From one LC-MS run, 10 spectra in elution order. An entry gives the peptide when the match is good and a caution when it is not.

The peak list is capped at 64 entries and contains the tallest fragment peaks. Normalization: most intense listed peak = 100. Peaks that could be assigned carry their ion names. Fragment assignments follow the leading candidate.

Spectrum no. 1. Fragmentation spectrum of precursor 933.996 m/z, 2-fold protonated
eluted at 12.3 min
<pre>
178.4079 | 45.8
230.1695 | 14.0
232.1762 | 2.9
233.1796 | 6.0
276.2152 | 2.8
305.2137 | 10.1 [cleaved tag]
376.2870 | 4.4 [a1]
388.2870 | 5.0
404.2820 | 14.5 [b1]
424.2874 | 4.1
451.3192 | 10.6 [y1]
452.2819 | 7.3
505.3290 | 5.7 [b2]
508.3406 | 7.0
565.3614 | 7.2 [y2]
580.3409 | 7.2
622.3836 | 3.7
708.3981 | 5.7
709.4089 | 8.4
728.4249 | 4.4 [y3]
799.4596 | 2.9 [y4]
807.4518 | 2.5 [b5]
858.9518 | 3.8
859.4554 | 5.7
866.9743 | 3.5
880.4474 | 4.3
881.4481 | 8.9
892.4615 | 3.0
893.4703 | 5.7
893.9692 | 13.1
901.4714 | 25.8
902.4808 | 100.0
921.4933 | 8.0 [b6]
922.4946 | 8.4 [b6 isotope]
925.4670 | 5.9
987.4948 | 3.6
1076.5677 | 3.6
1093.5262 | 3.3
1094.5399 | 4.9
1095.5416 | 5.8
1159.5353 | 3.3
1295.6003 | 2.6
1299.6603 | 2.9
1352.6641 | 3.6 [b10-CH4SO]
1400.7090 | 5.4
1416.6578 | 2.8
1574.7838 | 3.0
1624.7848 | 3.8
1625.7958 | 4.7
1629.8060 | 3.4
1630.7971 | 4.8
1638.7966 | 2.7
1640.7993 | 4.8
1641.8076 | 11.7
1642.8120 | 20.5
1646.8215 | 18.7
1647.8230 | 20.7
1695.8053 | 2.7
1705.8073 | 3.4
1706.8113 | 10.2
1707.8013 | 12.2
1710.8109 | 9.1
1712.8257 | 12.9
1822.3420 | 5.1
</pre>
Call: (+304.21)-VTSTNNM(+15.99)AYNK(+304.21)
Chance of being right: 90%
Modifications: a TMTpro tag on the N-terminus, oxidation on M7 and a TMTpro tag on K11
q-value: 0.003
Source protein: PDZ and LIM domain protein 5 (PDLIM5, Q96HC4)

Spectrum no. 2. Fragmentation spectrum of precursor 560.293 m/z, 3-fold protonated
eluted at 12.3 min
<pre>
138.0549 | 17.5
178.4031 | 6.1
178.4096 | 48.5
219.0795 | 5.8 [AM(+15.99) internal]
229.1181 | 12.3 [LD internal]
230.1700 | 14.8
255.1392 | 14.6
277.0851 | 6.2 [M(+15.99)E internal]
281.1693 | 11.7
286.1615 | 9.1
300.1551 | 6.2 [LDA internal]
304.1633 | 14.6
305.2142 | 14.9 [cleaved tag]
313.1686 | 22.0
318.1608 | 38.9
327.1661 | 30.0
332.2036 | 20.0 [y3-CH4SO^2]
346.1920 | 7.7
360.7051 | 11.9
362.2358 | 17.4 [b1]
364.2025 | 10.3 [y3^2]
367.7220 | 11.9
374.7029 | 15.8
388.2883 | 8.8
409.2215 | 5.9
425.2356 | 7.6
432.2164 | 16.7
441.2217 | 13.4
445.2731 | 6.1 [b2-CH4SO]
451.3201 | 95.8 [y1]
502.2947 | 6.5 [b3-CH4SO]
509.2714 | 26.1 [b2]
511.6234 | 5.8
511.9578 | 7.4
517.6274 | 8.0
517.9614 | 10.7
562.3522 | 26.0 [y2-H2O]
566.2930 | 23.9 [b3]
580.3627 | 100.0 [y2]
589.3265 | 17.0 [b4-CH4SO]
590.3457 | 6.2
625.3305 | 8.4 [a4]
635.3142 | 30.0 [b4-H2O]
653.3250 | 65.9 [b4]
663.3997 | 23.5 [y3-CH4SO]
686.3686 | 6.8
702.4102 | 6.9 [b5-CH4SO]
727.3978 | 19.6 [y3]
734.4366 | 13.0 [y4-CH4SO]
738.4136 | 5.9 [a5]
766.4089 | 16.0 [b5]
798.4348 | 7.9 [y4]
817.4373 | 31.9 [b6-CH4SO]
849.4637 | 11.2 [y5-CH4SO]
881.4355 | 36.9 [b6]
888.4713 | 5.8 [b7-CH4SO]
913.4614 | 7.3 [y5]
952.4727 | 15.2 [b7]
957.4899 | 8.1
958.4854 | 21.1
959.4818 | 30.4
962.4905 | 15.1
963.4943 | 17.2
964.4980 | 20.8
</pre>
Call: (+304.21)-GM(+15.99)GSLDAM(+15.99)EK(+304.21)
Chance of being right: 99%
Modifications: a TMTpro tag on the N-terminus, oxidation on M2, oxidation on M8 and a TMTpro tag on K10
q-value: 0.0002
Source protein: Inosine-5'-monophosphate dehydrogenase 1 (IMPDH1, P20839)

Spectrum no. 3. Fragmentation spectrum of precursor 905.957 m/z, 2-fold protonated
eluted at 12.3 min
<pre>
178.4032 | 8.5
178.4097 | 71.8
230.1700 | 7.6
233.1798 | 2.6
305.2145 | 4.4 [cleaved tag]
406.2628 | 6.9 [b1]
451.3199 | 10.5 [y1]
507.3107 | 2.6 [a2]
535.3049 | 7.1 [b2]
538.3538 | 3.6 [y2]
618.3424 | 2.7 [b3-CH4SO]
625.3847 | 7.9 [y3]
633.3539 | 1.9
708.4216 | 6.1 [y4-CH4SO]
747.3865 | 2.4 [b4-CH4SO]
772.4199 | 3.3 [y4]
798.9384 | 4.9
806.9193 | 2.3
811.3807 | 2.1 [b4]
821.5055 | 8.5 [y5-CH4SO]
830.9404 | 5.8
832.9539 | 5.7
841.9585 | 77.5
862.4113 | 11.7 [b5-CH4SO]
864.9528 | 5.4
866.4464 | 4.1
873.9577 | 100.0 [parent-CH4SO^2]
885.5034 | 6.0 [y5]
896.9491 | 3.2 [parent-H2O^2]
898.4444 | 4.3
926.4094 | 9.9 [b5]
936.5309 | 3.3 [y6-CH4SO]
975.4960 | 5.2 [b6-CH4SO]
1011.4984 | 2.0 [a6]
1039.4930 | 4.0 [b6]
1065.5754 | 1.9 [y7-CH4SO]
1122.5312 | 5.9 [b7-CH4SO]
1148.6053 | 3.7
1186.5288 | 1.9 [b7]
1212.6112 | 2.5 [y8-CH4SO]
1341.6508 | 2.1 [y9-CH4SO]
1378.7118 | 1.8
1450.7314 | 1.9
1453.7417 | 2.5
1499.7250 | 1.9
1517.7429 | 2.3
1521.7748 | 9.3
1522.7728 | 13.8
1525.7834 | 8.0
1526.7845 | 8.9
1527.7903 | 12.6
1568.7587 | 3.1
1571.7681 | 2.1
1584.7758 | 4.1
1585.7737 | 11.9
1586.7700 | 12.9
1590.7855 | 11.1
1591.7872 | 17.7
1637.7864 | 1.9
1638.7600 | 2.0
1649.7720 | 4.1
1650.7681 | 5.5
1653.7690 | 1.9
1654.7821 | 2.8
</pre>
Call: (+304.21)-TEM(+15.99)EDLM(+15.99)SSK(+304.21)
Chance of being right: 90%
Modifications: a TMTpro tag on the N-terminus, oxidation on M3, oxidation on M7 and a TMTpro tag on K10
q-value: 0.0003
Source protein: Myosin-9 (MYH9, P35579)

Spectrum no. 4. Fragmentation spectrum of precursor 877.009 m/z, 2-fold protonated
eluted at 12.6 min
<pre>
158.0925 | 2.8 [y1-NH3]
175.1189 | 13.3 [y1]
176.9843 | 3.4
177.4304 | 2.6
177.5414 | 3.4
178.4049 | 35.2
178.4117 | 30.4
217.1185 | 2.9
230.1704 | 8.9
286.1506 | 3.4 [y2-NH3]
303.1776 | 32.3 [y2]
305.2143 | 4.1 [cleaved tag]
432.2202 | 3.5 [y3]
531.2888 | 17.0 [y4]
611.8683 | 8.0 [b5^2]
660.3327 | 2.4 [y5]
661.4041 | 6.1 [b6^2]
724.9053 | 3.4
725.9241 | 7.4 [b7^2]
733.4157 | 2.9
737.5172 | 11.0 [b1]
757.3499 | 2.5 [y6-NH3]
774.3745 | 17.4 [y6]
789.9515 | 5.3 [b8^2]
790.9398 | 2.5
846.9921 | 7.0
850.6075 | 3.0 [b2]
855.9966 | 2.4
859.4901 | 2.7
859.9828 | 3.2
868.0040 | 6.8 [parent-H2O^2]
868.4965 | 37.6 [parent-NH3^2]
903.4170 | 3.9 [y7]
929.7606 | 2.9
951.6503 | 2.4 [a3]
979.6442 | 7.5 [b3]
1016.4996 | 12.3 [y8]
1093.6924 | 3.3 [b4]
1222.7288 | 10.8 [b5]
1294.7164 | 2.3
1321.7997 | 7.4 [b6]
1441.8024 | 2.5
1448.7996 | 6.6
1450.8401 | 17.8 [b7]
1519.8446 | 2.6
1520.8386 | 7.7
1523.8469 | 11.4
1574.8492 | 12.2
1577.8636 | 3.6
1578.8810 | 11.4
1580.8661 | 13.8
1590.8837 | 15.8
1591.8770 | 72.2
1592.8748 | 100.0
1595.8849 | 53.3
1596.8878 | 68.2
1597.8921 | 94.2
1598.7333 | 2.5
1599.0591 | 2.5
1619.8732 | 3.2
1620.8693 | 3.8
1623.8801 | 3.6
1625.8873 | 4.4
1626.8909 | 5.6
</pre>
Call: (+304.21)-K(+304.21)LENEVEQR
Chance of being right: 99%
Modifications: a TMTpro tag on the N-terminus and a TMTpro tag on K1
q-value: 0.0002
Source protein: Nucleoprotein TPR (TPR, P12270)

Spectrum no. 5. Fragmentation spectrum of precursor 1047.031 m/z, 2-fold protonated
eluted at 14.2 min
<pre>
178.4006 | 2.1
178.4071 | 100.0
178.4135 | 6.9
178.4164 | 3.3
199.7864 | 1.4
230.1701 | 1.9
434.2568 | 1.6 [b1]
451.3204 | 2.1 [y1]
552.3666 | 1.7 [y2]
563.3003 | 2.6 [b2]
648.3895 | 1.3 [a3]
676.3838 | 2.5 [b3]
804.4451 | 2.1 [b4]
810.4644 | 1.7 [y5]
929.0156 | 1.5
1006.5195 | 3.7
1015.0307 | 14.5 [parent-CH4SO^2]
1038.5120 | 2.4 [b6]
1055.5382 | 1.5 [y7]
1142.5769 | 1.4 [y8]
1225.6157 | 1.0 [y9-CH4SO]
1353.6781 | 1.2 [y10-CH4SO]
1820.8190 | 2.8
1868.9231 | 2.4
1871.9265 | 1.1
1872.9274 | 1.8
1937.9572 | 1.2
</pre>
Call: (+304.21)-EEIQM(+15.99)SNMGSNTK(+304.21)
Chance of being right: 90%
Modifications: a TMTpro tag on the N-terminus, oxidation on M5 and a TMTpro tag on K13
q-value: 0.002
Source protein: Catenin delta-1 (CTNND1, O60716)

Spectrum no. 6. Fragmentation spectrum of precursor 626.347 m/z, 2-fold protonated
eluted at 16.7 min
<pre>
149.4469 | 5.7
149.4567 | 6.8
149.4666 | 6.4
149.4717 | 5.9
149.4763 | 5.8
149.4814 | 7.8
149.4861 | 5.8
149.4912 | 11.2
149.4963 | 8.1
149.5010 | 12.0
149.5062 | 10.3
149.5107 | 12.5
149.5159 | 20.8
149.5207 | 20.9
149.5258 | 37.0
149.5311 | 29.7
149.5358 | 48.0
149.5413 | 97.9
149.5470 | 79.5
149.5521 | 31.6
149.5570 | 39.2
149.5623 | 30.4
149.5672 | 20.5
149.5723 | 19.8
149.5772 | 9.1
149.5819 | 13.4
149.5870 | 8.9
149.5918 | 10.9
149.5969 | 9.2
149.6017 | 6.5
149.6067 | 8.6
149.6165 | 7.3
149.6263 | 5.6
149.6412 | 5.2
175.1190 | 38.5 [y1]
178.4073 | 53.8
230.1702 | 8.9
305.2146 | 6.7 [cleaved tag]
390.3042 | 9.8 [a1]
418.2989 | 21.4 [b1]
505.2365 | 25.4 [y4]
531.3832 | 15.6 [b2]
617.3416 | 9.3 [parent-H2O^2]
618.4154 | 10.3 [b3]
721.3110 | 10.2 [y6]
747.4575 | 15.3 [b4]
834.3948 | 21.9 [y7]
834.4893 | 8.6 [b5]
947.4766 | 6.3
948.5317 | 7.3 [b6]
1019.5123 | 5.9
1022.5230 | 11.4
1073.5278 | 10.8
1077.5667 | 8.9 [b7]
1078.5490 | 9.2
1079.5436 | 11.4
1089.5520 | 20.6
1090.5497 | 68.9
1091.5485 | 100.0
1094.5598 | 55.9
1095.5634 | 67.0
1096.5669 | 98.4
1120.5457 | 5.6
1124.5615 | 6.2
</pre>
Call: (+304.21)-LLSESNER
Chance of being right: 90%
Modifications: a TMTpro tag on the N-terminus
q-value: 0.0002

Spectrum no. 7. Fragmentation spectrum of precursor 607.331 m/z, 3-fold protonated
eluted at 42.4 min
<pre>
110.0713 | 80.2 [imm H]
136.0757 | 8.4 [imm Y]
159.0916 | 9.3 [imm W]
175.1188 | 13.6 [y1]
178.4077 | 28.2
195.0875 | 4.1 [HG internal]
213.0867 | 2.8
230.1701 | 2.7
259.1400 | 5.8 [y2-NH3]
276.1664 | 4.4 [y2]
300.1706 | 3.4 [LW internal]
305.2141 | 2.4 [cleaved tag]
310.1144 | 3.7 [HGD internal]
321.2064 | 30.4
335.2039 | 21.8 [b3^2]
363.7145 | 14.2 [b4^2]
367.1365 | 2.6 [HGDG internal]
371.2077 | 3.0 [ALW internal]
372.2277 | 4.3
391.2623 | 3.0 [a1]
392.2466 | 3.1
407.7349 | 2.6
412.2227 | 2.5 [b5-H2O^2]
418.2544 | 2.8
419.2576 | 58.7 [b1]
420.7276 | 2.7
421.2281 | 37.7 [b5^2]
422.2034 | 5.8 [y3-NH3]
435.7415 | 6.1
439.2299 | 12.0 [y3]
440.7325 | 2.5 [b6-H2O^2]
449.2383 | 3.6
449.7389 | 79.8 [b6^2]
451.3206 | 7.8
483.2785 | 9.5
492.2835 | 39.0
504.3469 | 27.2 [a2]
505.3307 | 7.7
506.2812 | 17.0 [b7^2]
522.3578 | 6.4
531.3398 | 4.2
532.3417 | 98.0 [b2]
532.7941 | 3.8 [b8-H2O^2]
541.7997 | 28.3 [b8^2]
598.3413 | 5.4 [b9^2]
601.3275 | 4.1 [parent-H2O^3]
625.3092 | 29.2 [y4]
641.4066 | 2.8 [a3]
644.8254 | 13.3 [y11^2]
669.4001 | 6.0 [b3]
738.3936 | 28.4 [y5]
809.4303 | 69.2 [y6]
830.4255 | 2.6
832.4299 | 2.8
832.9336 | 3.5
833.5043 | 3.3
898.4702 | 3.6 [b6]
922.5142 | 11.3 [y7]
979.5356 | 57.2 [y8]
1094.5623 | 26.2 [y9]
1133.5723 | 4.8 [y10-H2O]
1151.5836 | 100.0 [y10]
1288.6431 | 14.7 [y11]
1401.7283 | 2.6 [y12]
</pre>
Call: (+304.21)-NLHGDGIALWYTR
Chance of being right: 99%
Modifications: a TMTpro tag on the N-terminus
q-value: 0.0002
Source protein: Vesicular integral-membrane protein VIP36 (LMAN2, Q12907)

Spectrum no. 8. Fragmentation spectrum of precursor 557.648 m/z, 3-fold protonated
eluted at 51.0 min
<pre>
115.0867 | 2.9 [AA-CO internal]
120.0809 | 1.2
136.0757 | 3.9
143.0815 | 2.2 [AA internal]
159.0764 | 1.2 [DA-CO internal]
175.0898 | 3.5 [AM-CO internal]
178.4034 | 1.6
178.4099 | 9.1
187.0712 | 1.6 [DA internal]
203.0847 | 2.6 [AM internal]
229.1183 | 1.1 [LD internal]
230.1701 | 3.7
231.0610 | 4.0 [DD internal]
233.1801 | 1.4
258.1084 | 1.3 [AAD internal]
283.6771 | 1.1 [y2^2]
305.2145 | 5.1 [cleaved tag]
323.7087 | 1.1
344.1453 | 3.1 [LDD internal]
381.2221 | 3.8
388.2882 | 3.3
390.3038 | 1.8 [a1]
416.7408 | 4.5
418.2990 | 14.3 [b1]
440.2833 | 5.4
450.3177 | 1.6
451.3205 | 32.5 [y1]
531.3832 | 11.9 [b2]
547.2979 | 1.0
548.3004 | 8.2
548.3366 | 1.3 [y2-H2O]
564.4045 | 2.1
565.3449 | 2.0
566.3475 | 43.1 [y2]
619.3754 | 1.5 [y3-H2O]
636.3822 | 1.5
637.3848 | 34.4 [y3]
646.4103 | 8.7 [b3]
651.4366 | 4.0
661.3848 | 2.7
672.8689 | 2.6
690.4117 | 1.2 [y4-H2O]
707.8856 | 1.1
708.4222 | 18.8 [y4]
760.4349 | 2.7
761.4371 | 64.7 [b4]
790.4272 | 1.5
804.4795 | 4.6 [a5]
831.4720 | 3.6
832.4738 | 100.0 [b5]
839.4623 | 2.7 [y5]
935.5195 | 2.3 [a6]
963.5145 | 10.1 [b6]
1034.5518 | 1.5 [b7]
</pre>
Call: (+304.21)-LLDDAMAADK(+304.21)
Chance of being right: 99%
Modifications: a TMTpro tag on the N-terminus and a TMTpro tag on K10
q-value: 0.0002
Source protein: Glyoxalase domain-containing protein 4 (GLOD4, Q9HC38)

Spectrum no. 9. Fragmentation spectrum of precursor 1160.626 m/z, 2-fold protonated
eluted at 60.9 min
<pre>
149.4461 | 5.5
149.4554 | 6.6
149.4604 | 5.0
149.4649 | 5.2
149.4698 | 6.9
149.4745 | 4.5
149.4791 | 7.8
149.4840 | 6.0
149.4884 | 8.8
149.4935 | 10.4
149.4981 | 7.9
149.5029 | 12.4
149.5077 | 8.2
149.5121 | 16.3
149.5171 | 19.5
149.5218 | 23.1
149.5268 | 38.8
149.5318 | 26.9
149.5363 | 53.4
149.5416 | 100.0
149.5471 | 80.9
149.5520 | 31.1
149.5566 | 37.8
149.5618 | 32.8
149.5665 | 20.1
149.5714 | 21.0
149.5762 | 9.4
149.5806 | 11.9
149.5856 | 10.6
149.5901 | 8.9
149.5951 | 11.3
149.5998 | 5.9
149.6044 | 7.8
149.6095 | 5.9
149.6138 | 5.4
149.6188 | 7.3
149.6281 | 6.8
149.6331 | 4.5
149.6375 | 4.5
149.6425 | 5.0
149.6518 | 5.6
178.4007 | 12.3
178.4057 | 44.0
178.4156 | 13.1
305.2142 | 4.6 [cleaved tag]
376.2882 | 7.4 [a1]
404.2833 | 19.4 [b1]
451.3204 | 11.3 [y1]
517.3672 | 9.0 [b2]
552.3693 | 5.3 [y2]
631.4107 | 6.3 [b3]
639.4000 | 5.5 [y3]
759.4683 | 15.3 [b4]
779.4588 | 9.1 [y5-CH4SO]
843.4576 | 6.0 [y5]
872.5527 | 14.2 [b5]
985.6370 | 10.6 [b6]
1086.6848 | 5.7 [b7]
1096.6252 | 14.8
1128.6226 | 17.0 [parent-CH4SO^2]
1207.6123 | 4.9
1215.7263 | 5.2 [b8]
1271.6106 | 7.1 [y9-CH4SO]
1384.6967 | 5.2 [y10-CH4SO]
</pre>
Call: (+304.21)-VINQILTEM(+15.99)DGM(+15.99)STK(+304.21)
Chance of being right: 90%
Modifications: a TMTpro tag on the N-terminus, oxidation on M9, oxidation on M12 and a TMTpro tag on K15
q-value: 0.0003
Source protein: Transitional endoplasmic reticulum ATPase (VCP, P55072)

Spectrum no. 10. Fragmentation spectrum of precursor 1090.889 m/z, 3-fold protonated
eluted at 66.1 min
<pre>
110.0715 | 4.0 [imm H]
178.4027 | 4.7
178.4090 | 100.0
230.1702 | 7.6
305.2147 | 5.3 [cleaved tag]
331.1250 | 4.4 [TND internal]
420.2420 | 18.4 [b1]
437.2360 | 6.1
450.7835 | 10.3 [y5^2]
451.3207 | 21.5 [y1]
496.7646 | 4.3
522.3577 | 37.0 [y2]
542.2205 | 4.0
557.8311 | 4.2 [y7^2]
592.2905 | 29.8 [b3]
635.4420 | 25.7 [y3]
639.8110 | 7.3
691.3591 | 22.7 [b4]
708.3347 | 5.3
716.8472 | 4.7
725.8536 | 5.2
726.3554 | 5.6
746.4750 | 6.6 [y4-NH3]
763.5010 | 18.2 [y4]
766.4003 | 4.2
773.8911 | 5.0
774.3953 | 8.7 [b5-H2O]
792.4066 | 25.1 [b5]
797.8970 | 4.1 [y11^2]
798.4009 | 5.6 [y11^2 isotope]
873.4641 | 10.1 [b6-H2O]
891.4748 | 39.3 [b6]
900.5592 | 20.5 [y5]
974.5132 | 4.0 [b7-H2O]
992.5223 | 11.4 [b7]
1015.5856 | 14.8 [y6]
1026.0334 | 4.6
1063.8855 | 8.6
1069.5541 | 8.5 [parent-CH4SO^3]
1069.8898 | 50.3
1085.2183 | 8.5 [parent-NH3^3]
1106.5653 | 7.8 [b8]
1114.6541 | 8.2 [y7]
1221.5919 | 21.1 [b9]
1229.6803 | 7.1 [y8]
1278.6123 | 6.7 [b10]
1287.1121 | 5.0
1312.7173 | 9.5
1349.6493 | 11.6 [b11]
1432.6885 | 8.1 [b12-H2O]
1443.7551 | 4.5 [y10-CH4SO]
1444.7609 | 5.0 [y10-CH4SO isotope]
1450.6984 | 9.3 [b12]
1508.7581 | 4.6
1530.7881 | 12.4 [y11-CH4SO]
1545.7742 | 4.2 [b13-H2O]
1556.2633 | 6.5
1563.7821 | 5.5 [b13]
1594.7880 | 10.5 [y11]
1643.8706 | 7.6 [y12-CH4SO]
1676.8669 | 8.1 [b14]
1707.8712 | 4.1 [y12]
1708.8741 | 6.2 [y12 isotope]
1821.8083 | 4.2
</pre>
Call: (+304.21)-DGDVTVTNDGATILSM(+15.99)MDVDHQIAK(+304.21)
Chance of being right: 55%
Could also be: (+304.21)-DGDVTVTNDGATILSMM(+15.99)DVDHQIAK(+304.21), probability 45%
Positional isomers that this scan does not fully resolve.
Source protein: T-complex protein 1 subunit epsilon (CCT5, P48643)

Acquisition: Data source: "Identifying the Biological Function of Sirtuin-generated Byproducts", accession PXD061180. The sample derives from Homo sapiens. The sample: strain: HCT116; material: cell lysate; extract: soluble fraction after 48-58 °C heat gradient; multiplexed treatments: water control, O-acetyl-ADP-ribose, ADP-ribose, nicotinamide, NAD, AMP (1 mM each). Digestion was done with trypsin. For these measurements the instrument was Orbitrap Fusion Lumos and fragmentation was done by HCD.